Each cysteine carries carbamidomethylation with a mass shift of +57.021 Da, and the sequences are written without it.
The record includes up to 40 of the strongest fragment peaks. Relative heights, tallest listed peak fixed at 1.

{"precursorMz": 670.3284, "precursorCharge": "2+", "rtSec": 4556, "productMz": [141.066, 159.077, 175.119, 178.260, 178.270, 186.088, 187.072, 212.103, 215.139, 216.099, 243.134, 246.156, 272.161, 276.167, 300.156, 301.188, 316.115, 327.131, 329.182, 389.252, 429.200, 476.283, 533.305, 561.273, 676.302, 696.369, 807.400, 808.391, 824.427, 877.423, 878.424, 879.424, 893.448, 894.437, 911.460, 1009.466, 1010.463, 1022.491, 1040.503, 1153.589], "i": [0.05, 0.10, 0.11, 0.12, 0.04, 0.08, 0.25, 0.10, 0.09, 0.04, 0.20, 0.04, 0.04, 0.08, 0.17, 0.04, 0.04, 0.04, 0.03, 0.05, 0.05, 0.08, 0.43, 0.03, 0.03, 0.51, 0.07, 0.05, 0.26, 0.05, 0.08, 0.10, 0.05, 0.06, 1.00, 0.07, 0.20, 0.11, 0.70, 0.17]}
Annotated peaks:
a2 159.08
y1 175.12
b2 187.07
LT internal 215.14
SQ internal 216.10
Q(deam)I internal 243.13
a3 272.16
y2 276.17
b3 300.16
y3 389.25
b4 429.20
y4 476.28
y5 533.31
y6 696.37
y7-NH3 807.40
y7 824.43
y8-H2O 893.45
y8-NH3 894.44
y8 911.46
y9-H2O 1022.49
y9 1040.50
y10 1153.59
Proposed sequence: GQ(deam)IESQYGSLTR, 0.98
Chemical formula: C56H90N16O22; Theoretical neutral mass: 1338.6416 Da; Precursor error: +0.5 ppm; Matched intensity: 79%; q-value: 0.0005; Source protein: Trigger factor (tig, Q2K952); Protein positions: 278-289; Taxon: Rhizobium etli; Neutral mass: 1338.642 Da; Residues whose order the peaks leave open: G1-Q2

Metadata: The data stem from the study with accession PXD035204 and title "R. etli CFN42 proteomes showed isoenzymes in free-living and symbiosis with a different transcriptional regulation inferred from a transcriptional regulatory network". The sample comes from Rhizobium etli CFN 42. Sample conditions: strain: CFN42; material: free-living cells; setting: free-living culture; time: 6 h growth; medium: minimal medium with ammonium chloride and succinate. Digestion was done with trypsin. Acquisition: HCD on LTQ.